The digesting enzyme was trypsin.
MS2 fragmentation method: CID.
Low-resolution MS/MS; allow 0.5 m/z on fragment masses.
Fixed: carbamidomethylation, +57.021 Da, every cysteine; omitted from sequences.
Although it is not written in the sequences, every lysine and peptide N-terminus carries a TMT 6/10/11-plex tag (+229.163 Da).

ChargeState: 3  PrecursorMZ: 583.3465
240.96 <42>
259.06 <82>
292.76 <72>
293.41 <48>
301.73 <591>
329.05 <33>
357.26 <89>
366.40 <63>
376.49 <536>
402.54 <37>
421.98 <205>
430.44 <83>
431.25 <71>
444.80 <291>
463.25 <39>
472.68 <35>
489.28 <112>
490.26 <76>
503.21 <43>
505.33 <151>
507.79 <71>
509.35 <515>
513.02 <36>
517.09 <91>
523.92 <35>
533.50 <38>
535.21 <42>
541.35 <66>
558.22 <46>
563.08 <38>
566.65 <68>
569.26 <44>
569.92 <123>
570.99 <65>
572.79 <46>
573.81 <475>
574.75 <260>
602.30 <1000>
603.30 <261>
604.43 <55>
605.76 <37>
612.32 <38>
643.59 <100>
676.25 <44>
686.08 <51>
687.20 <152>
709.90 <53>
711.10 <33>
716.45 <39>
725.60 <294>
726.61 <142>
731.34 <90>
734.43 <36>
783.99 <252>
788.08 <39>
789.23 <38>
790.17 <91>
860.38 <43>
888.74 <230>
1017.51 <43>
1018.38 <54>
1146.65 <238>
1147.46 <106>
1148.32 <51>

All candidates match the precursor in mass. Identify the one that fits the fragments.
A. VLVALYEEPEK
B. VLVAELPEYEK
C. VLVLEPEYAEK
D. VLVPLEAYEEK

VLVALYEEPEK, candidate A.

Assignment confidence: 99%
Identified fragments: 376.49 [y1] | 505.33 [y2] | 602.30 [y3] | 301.73 [y3++] | 731.34 [y4] | 366.40 [y4++] | 860.38 [y5] | 541.35 [b3] | 612.32 [b4] | 725.60 [b5] | 888.74 [b6] | 444.80 [b6++] | 1017.51 [b7] | 509.35 [b7++] | 1146.65 [b8] | 573.81 [b8++] | 687.20 [b10++] | 421.98 [y5-H2O++] | 603.30 [y3 M+1] | 726.61 [b5 M+1] | 1147.46 [b8 M+1]